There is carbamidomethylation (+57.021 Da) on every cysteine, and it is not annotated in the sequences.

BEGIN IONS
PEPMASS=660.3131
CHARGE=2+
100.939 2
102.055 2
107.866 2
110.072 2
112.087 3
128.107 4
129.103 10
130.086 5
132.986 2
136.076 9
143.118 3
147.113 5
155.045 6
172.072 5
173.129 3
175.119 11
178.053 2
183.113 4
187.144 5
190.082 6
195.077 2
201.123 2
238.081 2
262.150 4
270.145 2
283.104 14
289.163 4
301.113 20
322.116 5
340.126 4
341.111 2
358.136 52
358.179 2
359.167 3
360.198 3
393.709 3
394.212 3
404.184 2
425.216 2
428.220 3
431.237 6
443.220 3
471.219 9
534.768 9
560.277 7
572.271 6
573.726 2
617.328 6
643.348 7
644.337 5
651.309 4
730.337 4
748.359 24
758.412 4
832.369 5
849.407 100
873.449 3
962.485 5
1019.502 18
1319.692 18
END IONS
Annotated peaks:
175.12: y1 +R
289.16: y2 +N
360.20: y3 +A
431.24: y4 +A
560.28: y5 +E
748.36: y7 +ST
849.41: y8 +T
962.49: y9 +I
1019.50: y10 +G
301.11: b3 +[Formyl]-SGQ
358.14: b4 +G
471.22: b5 +I
572.27: b6 +T
730.34: y7-H2O
832.37: y8-NH3
155.05: b2-H2O
283.10: b3-H2O
340.13: b4-H2O
341.11: b4-NH3
651.31: p-H2O++
102.06: imm E
112.09: imm R-NH3
Proposed sequence: [Formyl]-SGQGITSTEAANR (75%); S[Formyl]GQGITSTEAANR (10%)
Observed mass: 1318.612 Da

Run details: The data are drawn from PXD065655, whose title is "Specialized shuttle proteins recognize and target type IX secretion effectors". Sampled organism(s): Flavobacterium johnsoniae. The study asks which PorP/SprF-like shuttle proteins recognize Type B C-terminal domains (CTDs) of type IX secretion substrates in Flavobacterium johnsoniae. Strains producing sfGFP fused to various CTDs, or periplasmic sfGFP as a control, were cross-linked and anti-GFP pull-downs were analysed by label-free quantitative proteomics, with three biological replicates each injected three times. Sample conditions: strain: CJ1827 (streptomycin-resistant derivative of ATCC 17061); material: cell lysate; medium: Casitone Yeast Extract (CYE); extract: anti-GFP co-immunoprecipitation after DSSO cross-linking. Proteins were digested with trypsin. Analysis was carried out on Q Exactive Plus. Peaks come from MaxQuant's processed lists, in which most multiply charged fragments are given as 1+.